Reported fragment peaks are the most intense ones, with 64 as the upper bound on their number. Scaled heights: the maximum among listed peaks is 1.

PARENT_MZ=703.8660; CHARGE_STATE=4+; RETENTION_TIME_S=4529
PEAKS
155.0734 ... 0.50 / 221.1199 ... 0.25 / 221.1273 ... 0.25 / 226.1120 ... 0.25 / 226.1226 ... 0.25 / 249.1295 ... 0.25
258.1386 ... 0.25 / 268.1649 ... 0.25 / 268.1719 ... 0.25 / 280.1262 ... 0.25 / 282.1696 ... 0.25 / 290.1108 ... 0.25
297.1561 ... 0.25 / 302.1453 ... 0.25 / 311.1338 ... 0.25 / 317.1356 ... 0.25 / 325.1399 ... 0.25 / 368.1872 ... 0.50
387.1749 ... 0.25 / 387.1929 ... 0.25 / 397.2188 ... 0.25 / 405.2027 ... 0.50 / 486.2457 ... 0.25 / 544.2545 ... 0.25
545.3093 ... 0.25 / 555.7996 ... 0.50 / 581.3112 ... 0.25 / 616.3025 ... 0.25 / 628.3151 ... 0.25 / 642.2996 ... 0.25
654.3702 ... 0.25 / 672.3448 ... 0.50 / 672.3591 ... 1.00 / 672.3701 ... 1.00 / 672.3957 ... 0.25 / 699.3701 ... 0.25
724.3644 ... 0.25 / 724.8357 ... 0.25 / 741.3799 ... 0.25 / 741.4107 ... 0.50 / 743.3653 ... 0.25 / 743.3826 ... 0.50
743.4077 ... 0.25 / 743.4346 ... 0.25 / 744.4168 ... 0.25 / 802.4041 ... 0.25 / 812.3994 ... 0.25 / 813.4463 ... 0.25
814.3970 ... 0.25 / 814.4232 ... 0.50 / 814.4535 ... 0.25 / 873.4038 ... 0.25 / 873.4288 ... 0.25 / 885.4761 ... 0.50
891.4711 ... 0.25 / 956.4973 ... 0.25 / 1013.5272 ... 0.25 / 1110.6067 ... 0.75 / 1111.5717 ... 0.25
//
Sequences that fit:
1) TFGVDASAAAPVAM[Oxidation]AAIAAPGAAAAPAVEEK (prob. 0.90)
PTMs: oxidation on M14; Chemical formula: C123H198N32O41S; Precursor error: +8.4 ppm; Matched intensity: 30%; Bonds covered: 9 of 30; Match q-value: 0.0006; Species: Chlamydomonas reinhardtii; Measured neutral mass: 2811.435 Da; Order not fixed by the main ion series: T1-A6, S7-A19, P26-V28, E29-K31
Fragment annotation:
221.1273  a2
268.1649  int(APV)
297.1561  int(AAPG)
387.1929  y3-H2O
405.2027  y3
555.7996  y12²⁺
672.3591  y6
699.3701  precursor-H2O⁴⁺
743.3826  y7
814.4232  y8
873.4038  b10-H2O
885.4761  y9
956.4973  y10
1013.5272  y11
1111.5717  y25²⁺

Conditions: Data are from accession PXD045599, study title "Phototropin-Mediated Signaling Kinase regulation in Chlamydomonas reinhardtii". Sample from Chlamydomonas reinhardtii. Phosphoproteomics of Chlamydomonas reinhardtii wild type and phototropin mutant cells to find kinases in the phototropin signaling pathway. Cells were dark acclimated and then exposed to blue light. Cleaved with trypsin. Instrument = TripleTOF 5600.